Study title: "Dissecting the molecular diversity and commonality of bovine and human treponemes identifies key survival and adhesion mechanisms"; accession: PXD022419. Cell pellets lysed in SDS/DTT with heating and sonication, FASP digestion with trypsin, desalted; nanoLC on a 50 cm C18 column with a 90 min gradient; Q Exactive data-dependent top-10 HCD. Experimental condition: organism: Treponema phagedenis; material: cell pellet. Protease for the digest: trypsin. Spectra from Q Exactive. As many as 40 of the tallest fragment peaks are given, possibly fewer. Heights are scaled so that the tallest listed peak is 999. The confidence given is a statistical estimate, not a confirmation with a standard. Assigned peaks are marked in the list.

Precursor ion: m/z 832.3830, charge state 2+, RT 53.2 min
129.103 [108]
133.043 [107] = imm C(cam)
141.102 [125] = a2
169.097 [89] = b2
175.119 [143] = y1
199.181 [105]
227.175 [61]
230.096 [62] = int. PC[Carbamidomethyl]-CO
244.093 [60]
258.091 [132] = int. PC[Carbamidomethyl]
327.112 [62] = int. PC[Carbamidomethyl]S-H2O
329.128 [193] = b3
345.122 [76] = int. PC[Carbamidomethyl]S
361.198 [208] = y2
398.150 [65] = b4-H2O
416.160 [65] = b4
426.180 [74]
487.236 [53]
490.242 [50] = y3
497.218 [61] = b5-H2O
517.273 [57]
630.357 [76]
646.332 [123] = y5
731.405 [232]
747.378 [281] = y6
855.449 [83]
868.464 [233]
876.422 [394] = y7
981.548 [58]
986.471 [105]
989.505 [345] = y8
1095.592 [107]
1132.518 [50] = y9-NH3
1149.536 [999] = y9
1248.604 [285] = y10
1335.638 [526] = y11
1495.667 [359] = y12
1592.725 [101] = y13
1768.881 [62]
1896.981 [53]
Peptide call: APC[Carbamidomethyl]SVC[Carbamidomethyl]IETGVEWR [0.99]
Elemental formula: C70H110N20O23S2
Error: +1.2 ppm
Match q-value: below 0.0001
Measured neutral mass: 1662.751 Da
Order taken from the database: G10-V11
Likely also present: ILENEKTDSEIQNLHTLLNDR [z=3] - b2 227.175, y4 517.273, y5 630.357, y6 731.405, y7 868.464, y8 981.548, y9 1095.592, y15 1768.881, y16 1896.981